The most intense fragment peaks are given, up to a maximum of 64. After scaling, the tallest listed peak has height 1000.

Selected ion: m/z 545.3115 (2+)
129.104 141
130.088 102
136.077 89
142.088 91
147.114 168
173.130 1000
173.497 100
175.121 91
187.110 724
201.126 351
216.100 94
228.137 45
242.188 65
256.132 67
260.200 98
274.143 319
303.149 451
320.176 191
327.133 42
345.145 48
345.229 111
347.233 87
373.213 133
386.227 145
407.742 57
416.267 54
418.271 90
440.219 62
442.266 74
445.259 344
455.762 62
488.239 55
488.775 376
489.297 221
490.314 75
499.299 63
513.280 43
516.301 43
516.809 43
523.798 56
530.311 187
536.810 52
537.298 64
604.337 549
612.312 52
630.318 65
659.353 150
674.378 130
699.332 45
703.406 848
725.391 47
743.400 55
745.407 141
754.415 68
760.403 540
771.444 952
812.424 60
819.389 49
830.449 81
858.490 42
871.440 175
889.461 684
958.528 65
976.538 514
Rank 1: ISK[Carboxymethyl]VDAASLK
Est. probability: 0.75
Observed mass: 1088.608 Da
Peak annotations: y1-H2O (129.104); y1-NH3 (130.088); y1 (147.114); a2 (173.130); b2 (201.126); y2-H2O (242.188); internal SK[Carboxymethyl]-H2O (256.132); y2 (260.200); internal SK[Carboxymethyl] (274.143); internal DAAS (345.145); y3 (347.233); internal SK[Carboxymethyl]V (373.213); y4 (418.271); y8++ (445.259); internal SK[Carboxymethyl]VD (488.239); y9++ (488.775); y6 (604.337); y7 (703.406); b7-H2O (725.391); b7 (743.400); b8-H2O (812.424); y9-H2O (958.528); y9 (976.538)

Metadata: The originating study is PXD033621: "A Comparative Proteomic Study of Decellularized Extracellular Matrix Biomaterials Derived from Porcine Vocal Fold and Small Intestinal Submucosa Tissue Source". Sample from Sus scrofa. The protein sample was treated with trypsin for digestion. Recorded on Orbitrap Fusion.